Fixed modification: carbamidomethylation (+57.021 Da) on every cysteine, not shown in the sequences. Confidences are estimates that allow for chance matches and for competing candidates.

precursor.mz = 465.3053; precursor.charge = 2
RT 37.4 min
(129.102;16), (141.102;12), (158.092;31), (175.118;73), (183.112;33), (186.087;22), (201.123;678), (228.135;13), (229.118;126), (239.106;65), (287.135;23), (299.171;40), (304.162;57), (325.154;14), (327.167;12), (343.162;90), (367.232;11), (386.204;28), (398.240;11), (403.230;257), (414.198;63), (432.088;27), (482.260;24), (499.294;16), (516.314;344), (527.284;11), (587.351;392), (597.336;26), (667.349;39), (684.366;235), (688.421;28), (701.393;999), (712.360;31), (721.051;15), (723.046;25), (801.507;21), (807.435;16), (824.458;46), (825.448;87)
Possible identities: {"KLIDISIK": "90%"}
Theoretical neutral mass: 928.5957 Da
Error: +0.4 ppm
Cleavages seen: 2 of 7
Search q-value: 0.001
Species: Drosophila melanogaster
Observed mass: 928.596 Da
Residues whose order the peaks leave open: I3-K8
Annotated peaks:
129.102,y1-H2O
688.421,y6
801.507,y7
Probable co-eluting peptide: DLNALVER, charge 2, m/z 465.26; its peaks: y1 175.118, b2 229.118, y2 304.162, b3 343.162, y3 403.230, b4 414.198, y4 516.314, b5 527.284, y5 587.351, y6 701.393

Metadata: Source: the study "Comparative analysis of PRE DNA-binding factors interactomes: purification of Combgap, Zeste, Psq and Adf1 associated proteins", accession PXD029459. Sample organism: Drosophila melanogaster. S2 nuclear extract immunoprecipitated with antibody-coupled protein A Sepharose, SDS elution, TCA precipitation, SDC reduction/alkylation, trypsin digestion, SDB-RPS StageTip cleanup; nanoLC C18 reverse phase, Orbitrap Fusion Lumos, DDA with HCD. Sample conditions: strain: S2 cells; material: nuclear extract; extract: immunoprecipitation eluate. Protein digestion was performed with trypsin. Instrument of acquisition: Orbitrap Fusion Lumos.